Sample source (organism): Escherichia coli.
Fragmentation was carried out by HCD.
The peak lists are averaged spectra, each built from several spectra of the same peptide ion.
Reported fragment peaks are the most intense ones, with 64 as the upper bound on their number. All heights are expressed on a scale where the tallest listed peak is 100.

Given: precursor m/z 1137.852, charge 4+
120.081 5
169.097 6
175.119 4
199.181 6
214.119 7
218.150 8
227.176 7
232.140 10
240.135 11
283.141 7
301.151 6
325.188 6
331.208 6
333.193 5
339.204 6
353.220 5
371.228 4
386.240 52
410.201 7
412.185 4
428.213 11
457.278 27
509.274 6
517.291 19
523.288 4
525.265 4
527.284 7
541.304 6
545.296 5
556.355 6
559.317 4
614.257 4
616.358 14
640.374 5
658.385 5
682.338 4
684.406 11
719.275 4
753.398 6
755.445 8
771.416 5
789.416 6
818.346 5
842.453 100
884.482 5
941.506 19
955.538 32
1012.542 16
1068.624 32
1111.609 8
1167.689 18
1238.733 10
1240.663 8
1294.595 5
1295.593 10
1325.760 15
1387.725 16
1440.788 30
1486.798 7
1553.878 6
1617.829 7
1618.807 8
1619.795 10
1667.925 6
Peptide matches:
- VSGGC[+57.0215]VISGSVVVQSVLFSRVRVNSFC[+57.0215]NIDSAVLLPEVWVGR: 90%
Molecular formula: C201H327N57O59S2
Calculated mass: 4547.3781 Da
Matched intensity: 49%
Protein: Glucose-1-phosphate adenylyltransferase (glgC, P0A6V1)
Fragment assignments:
ion	m/z
immonium F	120.081
b2-H2O	169.097
y1	175.119
internal LL-CO	199.181
internal VN	214.119
internal LL	227.176
y2	232.140
b4-H2O	283.141
b4	301.151
y3	331.208
internal SAVL	371.228
y4	517.291
y5	616.358
y7	842.453
y8	955.538
y9	1068.624
y10	1167.689
y11	1238.733
y12	1325.760
y13	1440.788
y14	1553.878
y15	1667.925